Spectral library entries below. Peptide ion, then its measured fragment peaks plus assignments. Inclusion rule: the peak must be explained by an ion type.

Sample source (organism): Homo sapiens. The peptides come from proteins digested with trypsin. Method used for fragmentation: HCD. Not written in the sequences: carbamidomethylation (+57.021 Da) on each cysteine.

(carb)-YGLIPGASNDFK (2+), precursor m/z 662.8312
120.081  13 immonium F
129.102  10 y1-H2O
130.086  3 y1-NH3
136.076  14 immonium Y
147.113  7 y1
179.082  8 a1
207.076  9 b1
226.118  2 PGA internal
264.098  68 b2
294.182  6 y2
349.187  35 a3
377.182  55 b3
391.192  2 y3-H2O
418.206  3 y8++
523.251  3 y4
542.225  15 PGASND internal
610.287  2 y5
681.319  2 y6
738.339  2 y7
817.382  7 y8-H2O
818.374  8 y8-NH3
835.395  100 y8
948.481  13 y9
P(correct): 0.99

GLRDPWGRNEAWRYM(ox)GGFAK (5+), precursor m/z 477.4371
171.113  3 b2
218.150  11 y2
221.624  15 b4++
270.150  8 b5++
272.135  11 RD internal
284.139  4 PW internal
299.219  3 a3
327.214  14 b3
363.191  7 b6++
365.218  3 y3
385.222  7 LRD internal
424.231  14 b4-H2O
442.241  100 b4
457.216  9 GRNE internal
473.234  6 y8++
479.263  9 y5
532.268  46 b13+++
534.275  12 y9-CH4SO++
539.294  25 b5
553.601  79 y14+++
566.274  28 y9++
569.792  5 y10-CH4SO++
591.296  18 b10++
601.792  8 y10++
615.628  28 y15+++
647.977  12 y16+++
710.847  10 b12-H2O++
714.337  3 y12-H2O++
723.334  5 y12++
789.362  7 y7
P(correct): 0.99

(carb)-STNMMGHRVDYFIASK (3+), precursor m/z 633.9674
136.076  28 immonium Y
147.113  57 y1
201.124  10 y4-NH3++
214.082  23 b2-H2O
216.135  13 y2-H2O
234.145  60 y2
305.181  50 y3
328.127  8 b3-H2O
346.136  32 b3
590.619  9 y15+++
590.953  12 y15+++ iso1
618.327  11 y10++
628.299  33 precursor-NH3+++
646.844  68 y11++
712.362  100 y12++
728.390  31 y6
741.815  22 b12++
742.321  24 b12++ iso1
777.884  66 y13++
834.906  74 y14++
843.412  13 y7
885.431  33 y15++
925.462  11 y8-NH3
P(correct): 0.99